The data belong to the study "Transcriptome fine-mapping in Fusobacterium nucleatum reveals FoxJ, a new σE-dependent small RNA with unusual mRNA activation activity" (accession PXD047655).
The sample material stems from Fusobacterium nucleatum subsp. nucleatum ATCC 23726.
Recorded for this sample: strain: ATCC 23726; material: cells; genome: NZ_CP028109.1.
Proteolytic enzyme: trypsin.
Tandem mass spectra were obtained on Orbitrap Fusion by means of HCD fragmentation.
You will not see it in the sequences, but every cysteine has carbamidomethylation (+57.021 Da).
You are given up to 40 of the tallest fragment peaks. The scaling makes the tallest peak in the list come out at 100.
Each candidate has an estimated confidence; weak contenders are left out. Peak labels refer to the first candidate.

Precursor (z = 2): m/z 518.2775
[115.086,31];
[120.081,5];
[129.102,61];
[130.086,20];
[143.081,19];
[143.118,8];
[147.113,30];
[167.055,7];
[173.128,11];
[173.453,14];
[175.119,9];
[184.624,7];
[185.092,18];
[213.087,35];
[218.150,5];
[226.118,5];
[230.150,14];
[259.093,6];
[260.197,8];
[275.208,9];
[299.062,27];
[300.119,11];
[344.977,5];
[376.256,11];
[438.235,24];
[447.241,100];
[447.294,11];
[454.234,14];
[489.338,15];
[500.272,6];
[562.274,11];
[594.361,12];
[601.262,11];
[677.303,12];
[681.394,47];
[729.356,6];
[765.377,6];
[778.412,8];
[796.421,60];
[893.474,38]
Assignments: 147.113 y1 +K; 275.208 y2 +K; 376.256 y3 +T; 447.294 y4 +A; 594.361 y5 +F; 681.394 y6 +S; 796.421 y7 +N[Deamidated]; 893.474 y8 +P; 447.241 y8 2+; 143.081 b2 +AA; 129.102 y1-H2O; 130.086 y1-NH3; 778.412 y7-H2O; 438.235 y8-H2O 2+; 115.086 a2; 185.092 internal-PN[Deamidated]-CO; 213.087 internal-PN[Deamidated]; 230.150 internal-TK; 300.119 internal-PN[Deamidated]S; 120.081 immonium F
Leading candidate: AAPN[Deamidated]SFATKK, probability 0.99
Mods: deamidation on N4
Calculated monoisotopic mass: 1034.5397 Da
Mass error: +0.8 ppm
Matched intensity: 74%
Bonds covered: 8 of 9
From protein: Pyruvate synthase (nifJ, D5RD18)
Neutral mass: 1034.540 Da
Order not fixed by the main ion series: none